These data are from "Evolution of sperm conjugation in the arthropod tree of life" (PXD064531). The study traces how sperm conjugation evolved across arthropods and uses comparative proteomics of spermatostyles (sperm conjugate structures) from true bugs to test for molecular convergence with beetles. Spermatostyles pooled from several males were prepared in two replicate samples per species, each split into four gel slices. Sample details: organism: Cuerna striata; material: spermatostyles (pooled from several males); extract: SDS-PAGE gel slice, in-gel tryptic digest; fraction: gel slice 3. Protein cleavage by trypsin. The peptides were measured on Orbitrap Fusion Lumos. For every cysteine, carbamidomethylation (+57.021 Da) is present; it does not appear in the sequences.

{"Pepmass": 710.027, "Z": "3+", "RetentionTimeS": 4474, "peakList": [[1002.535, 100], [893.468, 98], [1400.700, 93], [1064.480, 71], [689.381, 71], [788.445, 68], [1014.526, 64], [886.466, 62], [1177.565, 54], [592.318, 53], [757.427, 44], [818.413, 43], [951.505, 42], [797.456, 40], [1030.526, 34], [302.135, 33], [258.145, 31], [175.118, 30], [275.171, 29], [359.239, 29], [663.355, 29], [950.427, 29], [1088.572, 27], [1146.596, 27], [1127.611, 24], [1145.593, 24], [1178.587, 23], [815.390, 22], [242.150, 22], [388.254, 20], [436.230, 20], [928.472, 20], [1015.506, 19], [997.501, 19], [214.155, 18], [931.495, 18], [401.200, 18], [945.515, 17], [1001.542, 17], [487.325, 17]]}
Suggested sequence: ANLHGVAN[Deamidated]GDNLYVSDVIQK
Conf.: 0.90
Formula: C92H146N26O32
Monoisotopic mass: 2127.0596 Da
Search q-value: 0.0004
Observed mass: 2127.059 Da
Order not shown by the fragments: A1-H4, N8-D10, S15-D16, Q19-K20
What each peak is:
- 258.145: y2-NH3+
- 275.171: y2+
- 302.135: int. VSD
- 388.254: y3+
- 401.200: int. VSDV
- 436.230: b4+
- 487.325: y4+
- 592.318: b6+
- 663.355: b7+
- 689.381: y6+
- 788.445: y7+
- 818.413: y15++
- 950.427: b10+
- 951.505: y8+
- 1064.480: b11+
- 1177.565: b12+